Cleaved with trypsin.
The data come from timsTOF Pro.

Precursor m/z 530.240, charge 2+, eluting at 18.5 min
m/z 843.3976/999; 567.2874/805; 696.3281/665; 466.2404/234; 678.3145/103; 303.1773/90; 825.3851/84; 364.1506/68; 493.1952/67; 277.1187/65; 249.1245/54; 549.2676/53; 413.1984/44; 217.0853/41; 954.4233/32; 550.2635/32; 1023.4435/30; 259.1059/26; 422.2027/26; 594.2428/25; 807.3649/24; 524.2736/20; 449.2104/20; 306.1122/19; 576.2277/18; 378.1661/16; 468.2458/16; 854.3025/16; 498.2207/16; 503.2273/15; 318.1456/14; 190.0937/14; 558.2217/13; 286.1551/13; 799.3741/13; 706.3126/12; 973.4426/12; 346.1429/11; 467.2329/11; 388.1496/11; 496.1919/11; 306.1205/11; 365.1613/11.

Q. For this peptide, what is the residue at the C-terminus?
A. R = arginine.

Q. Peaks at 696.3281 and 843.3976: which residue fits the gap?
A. Difference 147.0695, in line with phenylalanine (F) (residue mass 147.0684).

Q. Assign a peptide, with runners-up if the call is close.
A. SEFETYGAR, probability 99%

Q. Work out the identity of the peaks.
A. 303.1773 y3 +GAR, 466.2404 y4 +Y, 567.2874 y5 +T, 696.3281 y6 +E, 843.3976 y7 +F, 422.2027 y7²⁺, 364.1506 b3 +SEF, 493.1952 b4 +E, 594.2428 b5 +T, 449.2104 y4-NH3, 550.2635 y5-NH3, 678.3145 y6-H2O, 825.3851 y7-H2O, 413.1984 y7-H2O²⁺, 954.4233 y8-H2O, 346.1429 b3-H2O, 576.2277 b5-H2O, 249.1245 internal-EF-CO, 259.1059 internal-EF-H2O, 277.1187 internal-EF, 378.1661 internal-FET